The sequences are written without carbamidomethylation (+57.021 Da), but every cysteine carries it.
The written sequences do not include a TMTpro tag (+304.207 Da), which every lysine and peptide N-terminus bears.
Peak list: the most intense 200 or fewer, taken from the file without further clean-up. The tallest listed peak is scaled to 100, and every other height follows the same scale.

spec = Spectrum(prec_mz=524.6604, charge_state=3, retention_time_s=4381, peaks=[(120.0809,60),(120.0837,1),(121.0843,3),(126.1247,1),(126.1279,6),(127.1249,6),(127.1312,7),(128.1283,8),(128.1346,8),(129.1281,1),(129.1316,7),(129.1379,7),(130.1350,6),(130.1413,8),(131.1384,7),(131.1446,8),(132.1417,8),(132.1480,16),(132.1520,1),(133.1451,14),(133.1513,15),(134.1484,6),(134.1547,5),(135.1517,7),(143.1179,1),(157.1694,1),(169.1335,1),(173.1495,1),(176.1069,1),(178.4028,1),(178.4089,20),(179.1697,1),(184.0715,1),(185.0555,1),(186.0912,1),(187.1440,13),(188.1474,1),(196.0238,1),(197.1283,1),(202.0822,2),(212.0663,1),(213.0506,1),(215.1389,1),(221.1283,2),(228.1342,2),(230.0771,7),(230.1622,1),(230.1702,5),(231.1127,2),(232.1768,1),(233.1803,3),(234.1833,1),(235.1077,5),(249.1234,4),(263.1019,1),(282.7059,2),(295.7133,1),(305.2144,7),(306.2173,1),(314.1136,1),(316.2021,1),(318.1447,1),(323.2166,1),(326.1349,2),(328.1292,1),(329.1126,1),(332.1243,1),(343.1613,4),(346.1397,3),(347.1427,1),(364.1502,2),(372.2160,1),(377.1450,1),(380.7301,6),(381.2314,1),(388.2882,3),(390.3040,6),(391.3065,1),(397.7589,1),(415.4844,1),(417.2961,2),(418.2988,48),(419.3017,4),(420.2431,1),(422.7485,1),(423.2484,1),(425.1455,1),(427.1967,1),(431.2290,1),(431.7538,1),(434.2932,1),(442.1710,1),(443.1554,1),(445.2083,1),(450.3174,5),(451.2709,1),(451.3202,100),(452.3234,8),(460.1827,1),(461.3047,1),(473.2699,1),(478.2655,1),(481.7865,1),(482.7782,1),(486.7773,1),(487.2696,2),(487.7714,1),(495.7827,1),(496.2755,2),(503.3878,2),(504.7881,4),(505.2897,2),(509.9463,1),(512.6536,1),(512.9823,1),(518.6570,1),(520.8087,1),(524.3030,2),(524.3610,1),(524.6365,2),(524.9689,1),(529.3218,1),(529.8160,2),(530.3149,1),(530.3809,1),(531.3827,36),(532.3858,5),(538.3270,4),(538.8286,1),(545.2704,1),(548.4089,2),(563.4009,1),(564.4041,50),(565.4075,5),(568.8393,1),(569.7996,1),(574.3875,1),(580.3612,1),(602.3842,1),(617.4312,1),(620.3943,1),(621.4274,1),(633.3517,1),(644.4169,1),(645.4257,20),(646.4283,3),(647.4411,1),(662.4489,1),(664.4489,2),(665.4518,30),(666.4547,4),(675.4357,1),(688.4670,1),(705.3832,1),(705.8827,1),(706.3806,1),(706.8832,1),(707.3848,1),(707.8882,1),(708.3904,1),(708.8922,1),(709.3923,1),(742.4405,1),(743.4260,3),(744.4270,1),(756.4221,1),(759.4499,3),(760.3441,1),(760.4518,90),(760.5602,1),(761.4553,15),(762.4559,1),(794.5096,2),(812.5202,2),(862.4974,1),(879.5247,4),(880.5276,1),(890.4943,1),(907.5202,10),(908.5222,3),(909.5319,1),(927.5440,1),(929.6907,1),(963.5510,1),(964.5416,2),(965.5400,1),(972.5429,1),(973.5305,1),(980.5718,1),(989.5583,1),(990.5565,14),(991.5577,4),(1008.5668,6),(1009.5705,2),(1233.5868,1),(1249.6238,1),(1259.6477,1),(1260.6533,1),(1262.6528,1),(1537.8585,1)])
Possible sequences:
1. LINDFTIK (0.99)
Mods: only the fixed ones
Formula: C61[13C]14H124N12[15N]4O19
Explained intensity: 84%
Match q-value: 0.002
Species: Homo sapiens
Order taken from the database: none
Ions assigned:
y1 451.3202
b4 760.4518
F immonium 120.0809
y2 564.4041
b1 418.2988
b2 531.3827
y3 665.4518
b3 645.4257
reporter 132.1480
b4 13C 761.4553
reporter 133.1513
b6-H2O 990.5565
reporter 133.1451
int. TI-CO 187.1440
b5 907.5202
reporter 132.1417
reporter 128.1283
y1 13C 452.3234
reporter 130.1413
reporter 131.1446
reporter 128.1346
reporter 129.1316
tag ion 305.2144
reporter 135.1517
reporter 129.1379
reporter 131.1384
reporter 127.1312
int. ND 230.0771
reporter 130.1350
reporter 127.1249
reporter 126.1279
b6 1008.5668
a1 390.3040
reporter 134.1484
y2 13C 565.4075
reporter 134.1547
b2 13C 532.3858
int. DF-CO 235.1077
y3 13C 666.4547
b6-H2O 13C 991.5577
b1 13C 419.3017
int. FT 249.1234
int. IND 343.1613
a5 879.5247
int. DFT-H2O 346.1397
b4-NH3 743.4260
b3 13C 646.4283
b5 13C 908.5222
F immonium 13C 121.0843
y4-H2O 794.5096
y2++ 282.7059
y4 812.5202
int. IN 228.1342
int. ND-CO 202.0822
int. DFT 364.1502
b6 13C 1009.5705
int. FT-CO 221.1283
int. FT-H2O 231.1127
a2 503.3878
y3-H2O 647.4411
int. TI 215.1389
a3 617.4312
a6 980.5718
prec-H2O+++ 518.6570
b5-NH3 890.4943
a5 13C 880.5276
int. TI-H2O 197.1283
b5 13C2 909.5319
y1-NH3 434.2932
y4-H2O++ 397.7589
b4-NH3 13C 744.4270
int. TI-CO 13C 188.1474
b4 13C2 762.4559
int. DF 263.1019
tag ion 13C 306.2173
y5 927.5440
b4-H2O 742.4405
a1 13C 391.3065
reporter 126.1247
int. DFT-H2O 13C 347.1427
reporter 132.1520
reporter 129.1281
y7-H2O++ 568.8393
int. NDF 377.1450

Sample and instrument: The sample material stems from Homo sapiens. Recorded for this sample: strain: HCT116; material: cell lysate; extract: soluble fraction after 48-58 °C heat gradient; multiplexed treatments: water control, O-acetyl-ADP-ribose, ADP-ribose, nicotinamide, NAD, AMP (1 mM each). Protease for the digest: trypsin. Fragmentation by HCD; spectra measured on Orbitrap Fusion Lumos.